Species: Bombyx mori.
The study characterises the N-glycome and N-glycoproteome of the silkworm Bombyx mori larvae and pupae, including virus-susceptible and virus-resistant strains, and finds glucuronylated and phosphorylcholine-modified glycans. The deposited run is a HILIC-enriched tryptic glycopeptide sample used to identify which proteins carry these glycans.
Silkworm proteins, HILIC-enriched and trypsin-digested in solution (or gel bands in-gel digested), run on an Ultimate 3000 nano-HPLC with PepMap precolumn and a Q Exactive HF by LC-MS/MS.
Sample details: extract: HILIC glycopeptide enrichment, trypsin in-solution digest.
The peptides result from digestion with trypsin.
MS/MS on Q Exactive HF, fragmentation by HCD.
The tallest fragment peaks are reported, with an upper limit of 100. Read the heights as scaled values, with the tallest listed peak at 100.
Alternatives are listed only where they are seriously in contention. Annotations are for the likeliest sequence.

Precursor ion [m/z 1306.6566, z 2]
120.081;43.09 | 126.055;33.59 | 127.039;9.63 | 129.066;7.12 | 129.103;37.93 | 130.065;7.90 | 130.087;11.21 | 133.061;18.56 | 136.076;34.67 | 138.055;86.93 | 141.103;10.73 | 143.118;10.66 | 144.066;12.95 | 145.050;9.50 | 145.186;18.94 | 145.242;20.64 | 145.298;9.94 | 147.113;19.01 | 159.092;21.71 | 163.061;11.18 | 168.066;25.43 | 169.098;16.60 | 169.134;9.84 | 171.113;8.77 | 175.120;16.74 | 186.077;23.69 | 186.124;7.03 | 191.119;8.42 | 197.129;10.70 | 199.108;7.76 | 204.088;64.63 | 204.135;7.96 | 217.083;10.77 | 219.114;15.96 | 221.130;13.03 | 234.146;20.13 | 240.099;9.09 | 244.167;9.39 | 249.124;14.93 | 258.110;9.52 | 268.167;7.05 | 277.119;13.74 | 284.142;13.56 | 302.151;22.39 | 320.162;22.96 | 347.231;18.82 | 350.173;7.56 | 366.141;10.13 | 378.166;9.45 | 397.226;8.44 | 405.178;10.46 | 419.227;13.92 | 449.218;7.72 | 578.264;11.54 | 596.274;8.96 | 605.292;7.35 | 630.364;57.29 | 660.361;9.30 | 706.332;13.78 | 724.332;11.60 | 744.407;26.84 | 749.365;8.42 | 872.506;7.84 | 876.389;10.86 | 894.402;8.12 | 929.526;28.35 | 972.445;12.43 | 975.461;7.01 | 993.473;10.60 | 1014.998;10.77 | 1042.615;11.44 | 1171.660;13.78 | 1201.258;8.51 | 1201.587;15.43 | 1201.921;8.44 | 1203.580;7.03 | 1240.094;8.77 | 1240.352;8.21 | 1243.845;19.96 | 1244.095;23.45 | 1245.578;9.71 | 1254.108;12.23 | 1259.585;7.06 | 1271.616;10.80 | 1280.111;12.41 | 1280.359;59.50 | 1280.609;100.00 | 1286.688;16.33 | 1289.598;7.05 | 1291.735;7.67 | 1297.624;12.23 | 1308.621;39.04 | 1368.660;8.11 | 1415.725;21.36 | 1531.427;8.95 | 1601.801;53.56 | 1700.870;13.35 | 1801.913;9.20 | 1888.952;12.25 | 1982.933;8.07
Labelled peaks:
- imm. F, 120.081
- y1-H2O+, 129.103
- y1-NH3+, 130.087
- y1+, 147.113
- imm. W, 159.092
- a2+, 191.119
- b2+, 219.114
- y2+, 234.146
- b3-H2O+, 302.151
- b3+, 320.162
- y3+, 347.231
- internal-TFE, 378.166
- internal-PWL, 397.226
- internal-FEQ, 405.178
- b4-H2O+, 449.218
- b5-H2O+, 578.264
- b5+, 596.274
- y5+, 630.364
- b6+, 724.332
- y6+, 744.407
- y7+, 872.506
- b8-H2O+, 894.402
- y8+, 929.526
- b9-H2O+, 993.473
- y9+, 1042.615
- y10+, 1171.660
- y11+, 1286.688
- y12+, 1415.725
- y13+, 1601.801
- y14+, 1700.870
- y15+, 1801.913
- y16+, 1888.952
- b17+, 1982.933
Peptide matches: {"FATFEQSTVWEDELGKNPWLSK": "very high, 99%"}
Mods: none
Error: +15.0 ppm
Backbone bonds with an ion: 18 of 21
Protein: ATP-citrate synthase (A0A8R2R5N8)
Protein's organism: Bombyx mori
Observed mass: 2611.299 Da
Residues the ladder does not order: F1-A2, F4-E5, P18-W19